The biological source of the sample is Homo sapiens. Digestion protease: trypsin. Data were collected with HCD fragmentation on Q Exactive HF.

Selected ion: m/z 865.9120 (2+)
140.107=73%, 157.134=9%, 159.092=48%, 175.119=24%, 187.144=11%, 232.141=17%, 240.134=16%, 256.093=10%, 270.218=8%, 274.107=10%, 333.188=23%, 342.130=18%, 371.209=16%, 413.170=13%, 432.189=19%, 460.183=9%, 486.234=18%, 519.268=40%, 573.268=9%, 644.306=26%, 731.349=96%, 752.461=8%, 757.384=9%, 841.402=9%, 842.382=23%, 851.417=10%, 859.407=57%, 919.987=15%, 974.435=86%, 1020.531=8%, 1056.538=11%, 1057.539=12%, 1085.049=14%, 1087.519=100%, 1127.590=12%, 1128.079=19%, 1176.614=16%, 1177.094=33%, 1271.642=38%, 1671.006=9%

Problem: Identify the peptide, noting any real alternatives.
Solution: ASDWK(+56.03)LDQPDWTGR (confidence 90%)

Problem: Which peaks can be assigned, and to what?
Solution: 175.119 -> y1 | 232.141 -> y2 | 333.188 -> y3 | 519.268 -> y4 | 731.349 -> y6 | 859.407 -> y7 | 974.435 -> y8 | 1087.519 -> y9 | 1271.642 -> y10 | 274.107 -> b3 | 460.183 -> b4 | 644.306 -> b5 | 757.384 -> b6 | 841.402 -> y7-18 | 842.382 -> y7-17 | 256.093 -> b3-18 | 432.189 -> a4 | 371.209 -> int. WK(+56.03) | 486.234 -> int. DWK(+56.03) | 573.268 -> int. SDWK(+56.03) | 159.092 -> imm(W)

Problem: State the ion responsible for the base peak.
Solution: m/z 1087.519 is assigned as y9, that is, the last 9 residues (LDQPDWTGR), charge 1+.

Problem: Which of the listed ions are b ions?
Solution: b3, b4, b5 and b6.

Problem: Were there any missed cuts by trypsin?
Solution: No.

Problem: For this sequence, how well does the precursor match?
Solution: The error is +2.0 ppm relative to the theoretical m/z of 865.9103.